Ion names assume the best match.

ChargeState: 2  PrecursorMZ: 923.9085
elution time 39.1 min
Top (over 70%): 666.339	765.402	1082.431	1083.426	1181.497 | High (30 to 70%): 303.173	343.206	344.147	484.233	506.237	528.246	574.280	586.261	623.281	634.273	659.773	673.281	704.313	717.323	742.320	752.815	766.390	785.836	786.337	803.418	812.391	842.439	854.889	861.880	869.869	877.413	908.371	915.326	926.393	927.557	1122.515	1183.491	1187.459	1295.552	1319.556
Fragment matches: 303.173 = y2+ +QR | 634.273 = y5+ +DTD | 1082.431 = y9+ | 1181.497 = y10+ +V | 659.773 = y11++ +H | 752.815 = y12++ +W | 666.339 = b6+ | 765.402 = b7+ +V | 1083.426 = y9+ M+1
Interpretation: ASLAWHVGDFEDTDQR (prob. 0.90)
Modified residues: none | Chemical formula: C80H115N23O28 | Calculated mass: 1845.8282 Da | Explained intensity: 33% | Cleavages seen: 6 of 15 | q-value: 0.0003 | Observed mass: 1845.802 Da | Order taken from the database: A1-A4, G8-E11, D12-D14, Q15-R16

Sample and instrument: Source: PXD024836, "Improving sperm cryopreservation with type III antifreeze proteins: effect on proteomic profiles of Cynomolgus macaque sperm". Experimental condition: organism: Macaca fascicularis; material: sperm. The protease here was trypsin. Spectra from timsTOF Pro.